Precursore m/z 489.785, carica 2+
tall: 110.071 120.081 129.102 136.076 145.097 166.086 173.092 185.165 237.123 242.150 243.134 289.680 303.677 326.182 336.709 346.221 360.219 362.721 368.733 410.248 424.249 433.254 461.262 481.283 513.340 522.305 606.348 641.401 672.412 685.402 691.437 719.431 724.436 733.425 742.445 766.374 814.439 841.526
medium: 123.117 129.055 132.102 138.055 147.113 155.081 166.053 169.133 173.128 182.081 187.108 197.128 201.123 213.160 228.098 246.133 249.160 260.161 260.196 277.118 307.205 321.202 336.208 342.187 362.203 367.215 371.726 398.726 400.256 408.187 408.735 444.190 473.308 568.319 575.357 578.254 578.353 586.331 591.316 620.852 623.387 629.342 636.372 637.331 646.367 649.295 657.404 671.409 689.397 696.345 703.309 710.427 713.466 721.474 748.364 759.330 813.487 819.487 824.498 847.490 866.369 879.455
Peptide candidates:
#1 TAKVIQTAF (confident)
Modified residues: none; Theoretical neutral mass: 977.5546 Da; Bond coverage: 6 of 8; Source protein: Cholesteryl ester transfer protein (CETP, P11597); Location: 44-52; Organism: Homo sapiens; Observed mass: 977.555 Da; Order not shown by the fragments: T1-A2, K3-V4
Annotation: 120.08 is imm F | 145.10 is a2 | 155.08 is b2-H2O | 166.09 is y1 | 173.09 is b2 | 237.12 is y2 | 321.20 is b6^2 | 362.72 is b7-H2O^2 | 371.73 is b7^2 | 400.26 is b4 | 513.34 is b5 | 623.39 is b6-H2O | 641.40 is b6 | 724.44 is b7-H2O | 742.45 is b7 | 813.49 is b8

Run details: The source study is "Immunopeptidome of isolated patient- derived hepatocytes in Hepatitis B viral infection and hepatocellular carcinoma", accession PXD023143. Sample from Homo sapiens. Sample conditions: extract: HLA-I bound peptides (immunoprecipitation). No protease was added before measurement. Which instrument and fragmentation? Orbitrap Fusion Lumos and HCD.